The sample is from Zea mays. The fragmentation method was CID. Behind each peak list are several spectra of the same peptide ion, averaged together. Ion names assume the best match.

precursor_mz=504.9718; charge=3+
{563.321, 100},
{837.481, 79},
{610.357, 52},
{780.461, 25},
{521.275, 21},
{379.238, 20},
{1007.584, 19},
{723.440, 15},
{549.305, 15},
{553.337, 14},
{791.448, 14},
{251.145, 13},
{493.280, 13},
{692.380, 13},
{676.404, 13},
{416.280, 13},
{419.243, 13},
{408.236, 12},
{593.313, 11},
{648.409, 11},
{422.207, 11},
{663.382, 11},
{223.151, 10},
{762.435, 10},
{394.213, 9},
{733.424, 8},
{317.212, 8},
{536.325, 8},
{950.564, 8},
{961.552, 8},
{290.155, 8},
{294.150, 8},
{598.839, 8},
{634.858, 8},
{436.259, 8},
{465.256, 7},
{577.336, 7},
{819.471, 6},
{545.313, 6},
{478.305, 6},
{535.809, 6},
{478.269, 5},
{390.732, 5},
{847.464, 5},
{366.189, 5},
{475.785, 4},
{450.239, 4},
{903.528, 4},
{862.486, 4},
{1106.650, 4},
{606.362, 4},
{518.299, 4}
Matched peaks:
317.212: y3
416.280: y4
553.337: y5
610.357: y6
723.440: y7
780.461: y8
390.732: y8^2
837.481: y9
419.243: y9^2
950.564: y10
475.785: y10^2
1007.584: y11
1106.650: y12
251.145: b2
563.321: b6
676.404: b7
733.424: b8
903.528: b10
549.305: b12^2
598.839: b13^2
290.155: b3-H2O
545.313: b6-H2O
223.151: a2
648.409: a7
294.150: int GHV
First choice: HIGVVGLGGLGHVAVK
Confidence: 0.99
Next best: none
Mods: none
Formula: C69H117N21O17
Order not fixed by the main ion series: H1-I2, G3-V4, A14-K16